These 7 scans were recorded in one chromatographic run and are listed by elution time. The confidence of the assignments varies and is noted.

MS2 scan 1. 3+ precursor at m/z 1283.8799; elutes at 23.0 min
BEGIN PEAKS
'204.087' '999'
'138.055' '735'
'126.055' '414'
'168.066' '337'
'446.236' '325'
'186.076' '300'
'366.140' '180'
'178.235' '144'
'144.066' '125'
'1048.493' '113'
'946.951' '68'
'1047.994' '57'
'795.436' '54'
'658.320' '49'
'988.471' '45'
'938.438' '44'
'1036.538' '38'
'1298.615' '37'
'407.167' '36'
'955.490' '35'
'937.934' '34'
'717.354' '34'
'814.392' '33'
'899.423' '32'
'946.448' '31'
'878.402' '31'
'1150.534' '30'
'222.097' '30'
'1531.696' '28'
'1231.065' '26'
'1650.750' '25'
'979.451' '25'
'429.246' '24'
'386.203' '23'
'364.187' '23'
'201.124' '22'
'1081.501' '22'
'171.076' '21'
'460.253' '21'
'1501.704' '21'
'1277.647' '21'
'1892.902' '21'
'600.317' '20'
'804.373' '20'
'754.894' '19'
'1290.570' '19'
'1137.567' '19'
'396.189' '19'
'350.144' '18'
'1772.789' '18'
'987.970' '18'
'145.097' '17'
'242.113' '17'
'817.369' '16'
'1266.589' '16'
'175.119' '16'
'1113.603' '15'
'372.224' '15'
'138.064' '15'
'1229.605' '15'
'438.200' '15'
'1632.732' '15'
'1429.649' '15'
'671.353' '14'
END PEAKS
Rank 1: TVYVHANQTGYPDPSSR with an N-glycan of about 1956 Da, composition not settled, taking the precursor as the M+2 isotope peak
Assignment confidence: very likely, 90%
Close rivals: none found
Observed mass: 3848.618 Da
Explained peaks: ox HexNAc = 204.087, ox HexNAc fragment = 138.055, ox HexNAc-2H2O = 168.066, y4 = 446.236, ox HexNAc-H2O = 186.076, ox HexHexNAc = 366.140, ox HexNAc fragment = 144.066, Y1^2+ M+1 = 1048.493, Y0^2+ M+1 = 946.951, Y1^2+ = 1047.994, y6 = 658.320, Y0^2+ = 946.448, y8 = 878.402, y9 = 979.451, b3 = 364.187, b2 = 201.124, b5 = 600.317, y1 = 175.119, y13 = 1429.649, b6 = 671.353

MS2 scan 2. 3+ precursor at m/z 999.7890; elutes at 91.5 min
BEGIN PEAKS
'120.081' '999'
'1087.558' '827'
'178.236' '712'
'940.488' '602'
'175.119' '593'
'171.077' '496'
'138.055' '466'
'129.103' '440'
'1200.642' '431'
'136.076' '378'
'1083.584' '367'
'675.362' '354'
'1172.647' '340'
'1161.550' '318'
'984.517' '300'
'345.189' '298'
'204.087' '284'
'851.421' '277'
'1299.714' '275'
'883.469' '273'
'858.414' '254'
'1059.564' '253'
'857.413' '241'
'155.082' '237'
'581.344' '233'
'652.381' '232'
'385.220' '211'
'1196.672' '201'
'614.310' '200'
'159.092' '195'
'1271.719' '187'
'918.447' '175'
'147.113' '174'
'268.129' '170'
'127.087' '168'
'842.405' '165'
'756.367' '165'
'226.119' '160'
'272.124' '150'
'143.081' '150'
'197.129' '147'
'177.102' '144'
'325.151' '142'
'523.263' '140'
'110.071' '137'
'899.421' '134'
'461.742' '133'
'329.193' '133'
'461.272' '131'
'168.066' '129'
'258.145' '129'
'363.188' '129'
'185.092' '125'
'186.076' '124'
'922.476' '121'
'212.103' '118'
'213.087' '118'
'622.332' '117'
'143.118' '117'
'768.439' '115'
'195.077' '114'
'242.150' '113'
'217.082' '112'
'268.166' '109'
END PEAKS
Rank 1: no peptide assigned
Observed mass: 2996.345 Da

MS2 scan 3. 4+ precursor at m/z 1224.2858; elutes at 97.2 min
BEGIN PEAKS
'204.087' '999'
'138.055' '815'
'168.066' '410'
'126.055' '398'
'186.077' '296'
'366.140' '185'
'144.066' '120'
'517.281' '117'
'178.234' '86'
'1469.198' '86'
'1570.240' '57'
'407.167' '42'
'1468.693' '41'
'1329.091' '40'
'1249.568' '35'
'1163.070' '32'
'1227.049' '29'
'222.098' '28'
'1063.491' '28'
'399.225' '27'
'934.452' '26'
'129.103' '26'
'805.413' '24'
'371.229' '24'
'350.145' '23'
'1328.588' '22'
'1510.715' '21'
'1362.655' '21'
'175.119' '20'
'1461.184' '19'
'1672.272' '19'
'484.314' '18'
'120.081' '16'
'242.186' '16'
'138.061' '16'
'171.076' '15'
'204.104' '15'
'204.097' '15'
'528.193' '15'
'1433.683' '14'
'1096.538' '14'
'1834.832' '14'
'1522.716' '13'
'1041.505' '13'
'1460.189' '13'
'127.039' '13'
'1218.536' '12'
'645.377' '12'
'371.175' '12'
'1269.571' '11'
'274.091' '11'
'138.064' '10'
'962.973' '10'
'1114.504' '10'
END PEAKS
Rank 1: LKELPGVC[Carbamidomethyl]NETMMALWEEC[Carbamidomethyl]KPC[Carbamidomethyl]LK, glycosylated (about 1956 Da of glycan, composition uncertain), taking the precursor as the M+2 isotope peak
Assignment confidence: very likely, 90%
Close rivals: none found
Observed mass: 4893.114 Da
Explained peaks: ox HexNAc = 204.087, ox HexNAc fragment = 138.055, ox HexNAc-2H2O = 168.066, ox HexNAc-H2O = 186.077, ox HexHexNAc = 366.140, ox HexNAc fragment = 144.066, y4 = 517.281, Y0^2+ M+1 = 1469.198, Y1^2+ = 1570.240, Y0^2+ = 1468.693, y9 = 1249.568, y20^2+ = 1227.049, y8 = 1063.491, y7 = 934.452, y1-18 = 129.103, y6 = 805.413, b3 = 371.229, y10 = 1362.655, b4 = 484.314, b2 = 242.186, ox Hex2HexNAc = 528.193, y11 = 1433.683, y20-17^2+ = 1218.536, y5 = 645.377, internal PC[Carbamidomethyl]L = 371.175

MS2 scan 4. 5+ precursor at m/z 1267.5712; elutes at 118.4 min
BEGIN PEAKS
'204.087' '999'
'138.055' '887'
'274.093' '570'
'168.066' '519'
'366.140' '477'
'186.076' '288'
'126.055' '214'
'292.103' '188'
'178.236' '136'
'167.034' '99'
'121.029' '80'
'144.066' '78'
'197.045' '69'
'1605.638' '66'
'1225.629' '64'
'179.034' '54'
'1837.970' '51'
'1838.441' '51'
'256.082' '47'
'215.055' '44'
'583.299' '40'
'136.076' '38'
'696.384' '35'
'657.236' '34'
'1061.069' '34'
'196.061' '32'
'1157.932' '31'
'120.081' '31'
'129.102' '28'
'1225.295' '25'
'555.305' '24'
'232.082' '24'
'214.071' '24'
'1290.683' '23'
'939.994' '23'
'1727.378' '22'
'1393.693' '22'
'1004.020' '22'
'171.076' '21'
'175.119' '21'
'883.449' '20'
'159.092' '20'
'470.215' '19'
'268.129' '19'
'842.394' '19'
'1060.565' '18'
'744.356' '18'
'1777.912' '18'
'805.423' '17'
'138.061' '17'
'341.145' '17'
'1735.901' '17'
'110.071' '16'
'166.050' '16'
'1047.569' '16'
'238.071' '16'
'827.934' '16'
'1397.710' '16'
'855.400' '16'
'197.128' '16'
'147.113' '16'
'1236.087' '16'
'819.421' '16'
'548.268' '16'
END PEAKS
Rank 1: GFQHLLHTLNQPNHQLQLTTGNGLFIN[Glycan:HexNAc5Hex6NeuAc3]ESAK via the M+2 peak
Assignment confidence: very likely, 90%
Close rivals: none found
Monoisotopic mass: 6330.7855 Da
Matched intensity: 76%
Observed mass: 6332.820 Da (M+2 peak)
Explained peaks: ox HexNAc = 204.087, ox HexNAc fragment = 138.055, ox NeuAc-H2O = 274.093, ox HexNAc-2H2O = 168.066, ox HexHexNAc = 366.140, ox HexNAc-H2O = 186.076, ox NeuAc = 292.103, ox HexNAc fragment = 144.066, Y1^3+ M+1 = 1225.629, b5 = 583.299, b6 = 696.384, ox HexHexNAcNeuAc = 657.236, b18^2+ M+1 = 1061.069, immonium F = 120.081, y1-18 = 129.102, Y1^3+ = 1225.295, a5 = 555.305, b16^2+ = 939.994, b17^2+ = 1004.020, b15^2+ = 883.449, b4 = 470.215, b18^2+ = 1060.565, Y0^2+ = 1735.901, immonium H = 110.071, b9 = 1047.569, y1 = 147.113, b14^2+ = 819.421, y5 = 548.268

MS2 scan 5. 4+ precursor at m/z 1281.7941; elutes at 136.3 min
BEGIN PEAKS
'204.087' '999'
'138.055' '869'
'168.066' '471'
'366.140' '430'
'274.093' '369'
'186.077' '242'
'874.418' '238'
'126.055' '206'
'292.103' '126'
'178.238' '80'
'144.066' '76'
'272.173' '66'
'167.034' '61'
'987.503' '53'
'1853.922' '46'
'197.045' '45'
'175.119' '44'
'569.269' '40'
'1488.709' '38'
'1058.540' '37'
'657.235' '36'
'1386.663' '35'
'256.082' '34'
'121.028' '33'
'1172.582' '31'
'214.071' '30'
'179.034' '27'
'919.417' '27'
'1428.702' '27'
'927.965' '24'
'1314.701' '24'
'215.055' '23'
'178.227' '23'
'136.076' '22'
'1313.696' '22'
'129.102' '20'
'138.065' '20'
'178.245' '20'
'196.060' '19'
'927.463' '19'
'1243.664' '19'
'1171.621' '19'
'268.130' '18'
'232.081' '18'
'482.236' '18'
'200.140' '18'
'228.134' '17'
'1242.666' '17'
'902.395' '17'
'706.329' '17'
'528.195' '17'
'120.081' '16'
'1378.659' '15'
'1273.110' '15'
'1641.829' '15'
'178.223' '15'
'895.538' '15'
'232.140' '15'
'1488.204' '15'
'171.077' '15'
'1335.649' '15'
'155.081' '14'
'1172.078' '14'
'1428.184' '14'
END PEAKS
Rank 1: NISDGFDGIPDNVDAALALPAHSYSGR carrying about 2352 Da of N-glycan of unsettled composition
Assignment confidence: very likely, 90%
Close rivals: none found
Observed mass: 5123.147 Da
Explained peaks: ox HexNAc = 204.087, ox HexNAc fragment = 138.055, ox HexNAc-2H2O = 168.066, ox HexHexNAc = 366.140, ox NeuAc-H2O = 274.093, ox HexNAc-H2O = 186.077, y8 = 874.418, ox NeuAc = 292.103, ox HexNAc fragment = 144.066, y9 = 987.503, y18 = 1853.922, y1 = 175.119, y5 = 569.269, Y1^2+ M+1 = 1488.709, y10 = 1058.540, ox HexHexNAcNeuAc = 657.235, Y0^2+ = 1386.663, y23^2+ M+1 = 1172.582, b9 = 919.417, y18^2+ M+1 = 927.965, y13 M+1 = 1314.701, immonium Y = 136.076, y13 = 1313.696, y18^2+ = 927.463, y12 M+1 = 1243.664, y11 = 1171.621, y4 = 482.236, a2 = 200.140, b2 = 228.134, y12 = 1242.666, b9-17 = 902.395, y6 = 706.329, ox Hex2HexNAc = 528.195, immonium F = 120.081, y25^2+ = 1273.110, y16 = 1641.829, y2 = 232.140, Y1^2+ = 1488.204, y23^2+ = 1172.078

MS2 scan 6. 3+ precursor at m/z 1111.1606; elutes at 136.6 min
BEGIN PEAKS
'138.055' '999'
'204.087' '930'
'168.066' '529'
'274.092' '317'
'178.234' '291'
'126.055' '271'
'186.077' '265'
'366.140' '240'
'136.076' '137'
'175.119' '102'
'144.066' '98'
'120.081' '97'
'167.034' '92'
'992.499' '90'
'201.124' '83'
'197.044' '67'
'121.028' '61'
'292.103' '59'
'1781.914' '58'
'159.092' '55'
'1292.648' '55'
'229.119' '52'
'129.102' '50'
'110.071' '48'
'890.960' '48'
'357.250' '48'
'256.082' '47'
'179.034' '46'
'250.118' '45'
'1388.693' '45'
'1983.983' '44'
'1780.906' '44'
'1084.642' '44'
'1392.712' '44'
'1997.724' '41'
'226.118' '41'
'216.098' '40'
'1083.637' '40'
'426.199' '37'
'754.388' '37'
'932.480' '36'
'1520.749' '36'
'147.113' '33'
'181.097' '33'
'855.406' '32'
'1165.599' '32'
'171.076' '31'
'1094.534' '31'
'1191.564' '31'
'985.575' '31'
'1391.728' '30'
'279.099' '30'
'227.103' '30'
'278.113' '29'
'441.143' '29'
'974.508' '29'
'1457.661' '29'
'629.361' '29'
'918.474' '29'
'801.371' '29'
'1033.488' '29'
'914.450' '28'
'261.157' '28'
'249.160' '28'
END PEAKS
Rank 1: DLQSLEDILHQVEN[Glycan:HexNAc3Hex4NeuAc1]K via the M+2 peak
Assignment confidence: very likely, 90%
Close rivals: none found
Monoisotopic mass: 3328.4451 Da
Matched intensity: 67%
Observed mass: 3330.460 Da (M+2 peak)
Explained peaks: ox HexNAc fragment = 138.055, ox HexNAc = 204.087, ox HexNAc-2H2O = 168.066, ox NeuAc-H2O = 274.092, ox HexNAc-H2O = 186.077, ox HexHexNAc = 366.140, ox HexNAc fragment = 144.066, Y1^2+ = 992.499, a2 = 201.124, ox NeuAc = 292.103, Y0 M+1 = 1781.914, b11 = 1292.648, b2 = 229.119, y1-18 = 129.102, immonium H = 110.071, Y0^2+ = 890.960, Y1 = 1983.983, Y0 = 1780.906, internal QS = 216.098, b4-18 = 426.199, y6 = 754.388, b13 = 1520.749, y1 = 147.113, b12 = 1391.728, b7 = 801.371, b8 = 914.450, y2 = 261.157

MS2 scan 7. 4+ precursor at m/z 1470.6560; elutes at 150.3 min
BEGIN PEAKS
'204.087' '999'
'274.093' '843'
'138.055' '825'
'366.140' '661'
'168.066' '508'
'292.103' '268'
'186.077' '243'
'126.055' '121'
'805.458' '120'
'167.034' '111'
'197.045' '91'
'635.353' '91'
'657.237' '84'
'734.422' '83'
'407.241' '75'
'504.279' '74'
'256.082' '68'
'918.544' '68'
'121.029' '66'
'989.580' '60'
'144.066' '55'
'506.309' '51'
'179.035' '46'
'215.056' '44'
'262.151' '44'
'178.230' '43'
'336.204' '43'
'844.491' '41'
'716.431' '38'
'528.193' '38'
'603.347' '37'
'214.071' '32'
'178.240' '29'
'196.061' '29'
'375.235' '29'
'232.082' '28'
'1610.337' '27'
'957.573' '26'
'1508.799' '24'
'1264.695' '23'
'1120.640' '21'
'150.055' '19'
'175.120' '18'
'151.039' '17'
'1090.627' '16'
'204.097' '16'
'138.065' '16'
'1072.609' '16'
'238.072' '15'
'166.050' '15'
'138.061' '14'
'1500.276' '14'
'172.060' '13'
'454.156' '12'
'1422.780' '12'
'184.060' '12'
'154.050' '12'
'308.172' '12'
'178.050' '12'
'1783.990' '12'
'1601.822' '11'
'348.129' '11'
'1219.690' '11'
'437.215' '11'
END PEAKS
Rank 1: VVHAVEVALATFNAESN[Glycan:HexNAc5Hex6NeuAc3]GSYLQLVEISR via the M+2 peak
Assignment confidence: very likely, 90%
Close rivals: none found
Monoisotopic mass: 5876.5666 Da
Matched intensity: 86%
Observed mass: 5878.595 Da (M+2 peak)
Explained peaks: ox HexNAc = 204.087, ox NeuAc-H2O = 274.093, ox HexNAc fragment = 138.055, ox HexHexNAc = 366.140, ox HexNAc-2H2O = 168.066, ox NeuAc = 292.103, ox HexNAc-H2O = 186.077, b8 = 805.458, b6 = 635.353, ox HexHexNAcNeuAc = 657.237, b7 = 734.422, b4 = 407.241, y4 = 504.279, b9 = 918.544, b10 = 989.580, ox HexNAc fragment = 144.066, b5 = 506.309, y2 = 262.151, b3 = 336.204, y7 = 844.491, y6 = 716.431, ox Hex2HexNAc = 528.193, y5 = 603.347, y3 = 375.235, Y1^2+ = 1610.337, y8 = 957.573, Y0^2+ = 1508.799, y11 = 1264.695, y9 = 1120.640, y1 = 175.120, b11 = 1090.627, b11-18 = 1072.609, b14 = 1422.780, internal VHA = 308.172, b12-18 = 1219.690, internal HAVE = 437.215

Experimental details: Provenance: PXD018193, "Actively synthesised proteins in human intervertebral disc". Material from Homo sapiens was analysed. Conditions of this sample: material: nucleus pulposus; treatment: ex vivo explant culture with heavy arginine and lysine in hypoxia (1% oxygen); time: 7 days; medium: arginine- and lysine-free alpha-MEM with 10% dialysed FBS, Arg6 and Lys4. The protease used was trypsin. Recorded with HCD fragmentation (instrument: Orbitrap Fusion Lumos).